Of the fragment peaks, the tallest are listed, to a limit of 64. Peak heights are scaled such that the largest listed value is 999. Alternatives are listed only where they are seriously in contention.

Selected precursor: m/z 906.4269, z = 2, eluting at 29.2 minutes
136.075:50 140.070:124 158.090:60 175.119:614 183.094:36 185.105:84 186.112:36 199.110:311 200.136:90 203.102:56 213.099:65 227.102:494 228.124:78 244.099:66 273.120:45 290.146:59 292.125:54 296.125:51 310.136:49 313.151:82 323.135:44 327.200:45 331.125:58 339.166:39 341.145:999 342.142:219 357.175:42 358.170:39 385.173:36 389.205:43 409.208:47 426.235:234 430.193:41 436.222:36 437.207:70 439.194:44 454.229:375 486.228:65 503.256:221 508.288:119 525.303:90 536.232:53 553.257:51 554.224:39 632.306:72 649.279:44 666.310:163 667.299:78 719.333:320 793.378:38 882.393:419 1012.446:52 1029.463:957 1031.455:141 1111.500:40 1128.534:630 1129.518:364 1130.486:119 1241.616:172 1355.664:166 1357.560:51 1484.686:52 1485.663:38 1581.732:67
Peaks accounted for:
- 175.12: y1
- 290.15: y2
- 503.26: y4
- 632.31: y5
- 719.33: y6
- 882.39: y7
- 1029.46: y8
- 1128.53: y9
- 1241.62: y10
- 1355.66: y11
- 1484.69: y12
- 1581.73: y13
- 158.09: y1-NH3
- 273.12: y2-NH3
- 486.23: y4-NH3
- 1012.45: y8-NH3
- 1111.50: y9-NH3
- 310.14: b3-H2O
- 666.31: b6-H2O
- 667.30: b6-NH3
- 203.10: a2
- 227.10: int PE
- 323.14: int PEN-H2O
- 327.20: int NLV
- 331.13: int SEN
- 339.17: int ENL-H2O
- 341.15: int PEN
- 357.18: int ENL
- 430.19: int SENV
- 454.23: int PENL
- 136.08: Imm-Y
Putative IDs:
1) ETPENLVFYSENVDR, 99%
Elemental formula: C79H118N20O29; Share of listed intensity explained: 69%; Bond coverage: 12 of 14; From protein: Predicted gene 5938 (Gm5938, A2AEN9); Observed mass: 1810.839 Da

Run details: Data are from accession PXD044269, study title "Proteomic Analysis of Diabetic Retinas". Sample source (organism): Mus musculus. Experimental condition: strain: C57BL/6J; material: retina; extract: global proteome (no glycan enrichment). For digestion, trypsin was used. The peptides were measured on LTQ Orbitrap Velos.